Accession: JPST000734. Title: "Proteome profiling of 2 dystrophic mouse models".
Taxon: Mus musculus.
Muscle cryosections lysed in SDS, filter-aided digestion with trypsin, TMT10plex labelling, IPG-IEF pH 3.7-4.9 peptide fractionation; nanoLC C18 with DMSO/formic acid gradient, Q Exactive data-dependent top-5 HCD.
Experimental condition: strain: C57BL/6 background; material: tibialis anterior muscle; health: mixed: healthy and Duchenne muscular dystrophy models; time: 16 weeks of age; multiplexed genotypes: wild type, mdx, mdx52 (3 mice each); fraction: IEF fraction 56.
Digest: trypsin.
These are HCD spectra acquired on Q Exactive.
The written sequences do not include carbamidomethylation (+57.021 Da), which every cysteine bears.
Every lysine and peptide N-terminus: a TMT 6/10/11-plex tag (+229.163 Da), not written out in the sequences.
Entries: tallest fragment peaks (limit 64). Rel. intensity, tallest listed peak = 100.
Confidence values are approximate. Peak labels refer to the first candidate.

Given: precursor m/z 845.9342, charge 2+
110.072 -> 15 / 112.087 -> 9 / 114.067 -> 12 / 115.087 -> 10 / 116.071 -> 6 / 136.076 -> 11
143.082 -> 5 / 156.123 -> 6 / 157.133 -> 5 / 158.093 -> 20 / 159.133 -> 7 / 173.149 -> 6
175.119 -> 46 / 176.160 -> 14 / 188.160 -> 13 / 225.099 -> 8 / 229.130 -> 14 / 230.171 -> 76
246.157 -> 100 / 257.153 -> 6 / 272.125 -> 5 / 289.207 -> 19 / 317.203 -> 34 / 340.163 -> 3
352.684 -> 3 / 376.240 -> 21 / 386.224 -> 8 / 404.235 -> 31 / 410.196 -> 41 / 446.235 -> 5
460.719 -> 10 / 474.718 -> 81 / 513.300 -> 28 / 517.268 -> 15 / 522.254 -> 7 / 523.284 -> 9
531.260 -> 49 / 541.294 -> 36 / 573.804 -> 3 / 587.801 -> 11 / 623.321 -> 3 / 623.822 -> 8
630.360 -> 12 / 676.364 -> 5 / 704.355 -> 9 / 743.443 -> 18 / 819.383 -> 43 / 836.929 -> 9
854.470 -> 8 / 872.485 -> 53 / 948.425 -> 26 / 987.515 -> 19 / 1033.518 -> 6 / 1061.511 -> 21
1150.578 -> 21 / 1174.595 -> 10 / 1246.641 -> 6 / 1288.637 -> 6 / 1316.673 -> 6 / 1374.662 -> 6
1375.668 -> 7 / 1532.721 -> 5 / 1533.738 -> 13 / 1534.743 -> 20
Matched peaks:
mz,ion
175.119,y1
246.157,y2
446.235,y4
630.360,y6
743.443,y7
872.485,y8
987.515,y9
1150.578,y10
1374.662,y12
317.203,b1
404.235,b2
541.294,b3
704.355,b4
819.383,b5
948.425,b6
474.718,b6 2+
1061.511,b7
531.260,b7 2+
1174.595,b8
587.801,b8 2+
623.321,b9 2+
1316.673,b10
158.093,y1-NH3
229.130,y2-NH3
854.470,y8-H2O
386.224,b2-H2O
523.284,b3-H2O
522.254,b7-H2O 2+
289.207,a1
376.240,a2
513.300,a3
676.364,a4
1033.518,a7
836.929,precursor-H2O 2+
115.087,internal AA-CO
143.082,internal AA
225.099,internal SH
272.125,internal AAE
110.072,immonium H
112.087,immonium R-NH3
136.076,immonium Y
230.171,whole tag
1375.668,y12 M+1
Leading candidate: SSHYDELLAAEAR
Estimated confidence: 0.99
Modified residues: only the fixed ones; Theoretical neutral mass: 1689.8525 Da; Precursor mass error: +0.8 ppm; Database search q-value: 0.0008; Taxon: Mus musculus; Observed mass: 1689.854 Da